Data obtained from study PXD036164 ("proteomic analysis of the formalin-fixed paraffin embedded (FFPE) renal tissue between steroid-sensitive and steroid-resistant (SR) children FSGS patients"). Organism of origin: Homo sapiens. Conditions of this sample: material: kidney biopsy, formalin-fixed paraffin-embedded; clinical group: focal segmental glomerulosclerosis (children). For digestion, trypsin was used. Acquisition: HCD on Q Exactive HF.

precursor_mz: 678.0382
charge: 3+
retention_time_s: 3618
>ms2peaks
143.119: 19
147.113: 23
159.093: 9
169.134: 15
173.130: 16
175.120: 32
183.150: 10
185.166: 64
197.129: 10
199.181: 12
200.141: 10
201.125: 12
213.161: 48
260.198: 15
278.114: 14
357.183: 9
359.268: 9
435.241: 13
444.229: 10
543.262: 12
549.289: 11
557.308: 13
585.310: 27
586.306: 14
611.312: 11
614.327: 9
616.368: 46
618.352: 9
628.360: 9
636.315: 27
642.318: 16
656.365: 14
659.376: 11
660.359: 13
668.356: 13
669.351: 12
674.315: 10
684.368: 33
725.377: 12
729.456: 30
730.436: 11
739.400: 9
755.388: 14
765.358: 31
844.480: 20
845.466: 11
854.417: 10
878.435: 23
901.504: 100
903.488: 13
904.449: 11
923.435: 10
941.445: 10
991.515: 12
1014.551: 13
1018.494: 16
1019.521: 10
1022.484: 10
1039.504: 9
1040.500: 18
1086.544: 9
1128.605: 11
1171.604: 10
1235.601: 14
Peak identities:
901.50 → y9
185.17 → a2
213.16 → b2
616.37 → y6
729.46 → y7
147.11 → y1
844.48 → y8
1018.49 → b10
260.20 → y2
656.37 → b7
1128.61 → y11
904.45 → b9
1171.60 → b12-NH3
739.40 → b8-H2O
359.27 → y3
Top hit: VLAGPFATM(ox)NLGDLGAEVIK [99%]
Error: +10.7 ppm | Share of listed intensity explained: 39% | Protein match: Succinyl-CoA:glutarate CoA-transferase (SUGCT, Q9HAC7) | Location: 52-71 | Residues whose order the peaks leave open: V1-L2, A3-A7, T8-M9, G15-E17